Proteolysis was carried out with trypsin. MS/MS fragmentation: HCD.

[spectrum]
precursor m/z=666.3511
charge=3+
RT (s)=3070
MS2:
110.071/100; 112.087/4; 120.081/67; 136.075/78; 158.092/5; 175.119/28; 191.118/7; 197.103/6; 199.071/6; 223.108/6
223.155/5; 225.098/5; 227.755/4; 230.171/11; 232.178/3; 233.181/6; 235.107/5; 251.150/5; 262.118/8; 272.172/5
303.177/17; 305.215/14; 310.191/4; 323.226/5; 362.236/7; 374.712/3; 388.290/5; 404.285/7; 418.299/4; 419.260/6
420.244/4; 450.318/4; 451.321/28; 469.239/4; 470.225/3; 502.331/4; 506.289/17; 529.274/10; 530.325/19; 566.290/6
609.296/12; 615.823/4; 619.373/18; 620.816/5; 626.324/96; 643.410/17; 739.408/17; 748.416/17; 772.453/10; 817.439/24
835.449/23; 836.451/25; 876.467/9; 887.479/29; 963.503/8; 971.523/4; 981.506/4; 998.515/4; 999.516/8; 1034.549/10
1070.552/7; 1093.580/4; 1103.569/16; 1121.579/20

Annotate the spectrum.
- H immonium, 110.071
- R-NH3 immonium, 112.087
- F immonium, 120.081
- y(1)-NH3, 158.092
- y(1), 175.119
- int. SH-CO, 197.103
- int. HL-CO, 223.155
- int. SH, 225.098
- int. FS, 235.107
- int. HL, 251.150
- y(2), 303.177
- whole tag, 305.215
- b(1), 362.236
- a(3), 502.331
- y(4), 529.274
- b(3), 530.325
- y(5)-NH3, 609.296
- b(9)-H2O++, 620.816
- y(5), 626.324
- b(4), 643.410
- y(6), 739.408
- b(5), 772.453
- y(7), 876.467
- b(6), 887.479
- y(8), 963.503
- b(7), 1034.549
- a(8), 1093.580
- b(8)-H2O, 1103.569
- b(8), 1121.579

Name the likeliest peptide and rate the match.
[+304.2071]-GPALEDFSHLPPEQR
Confidence: near certain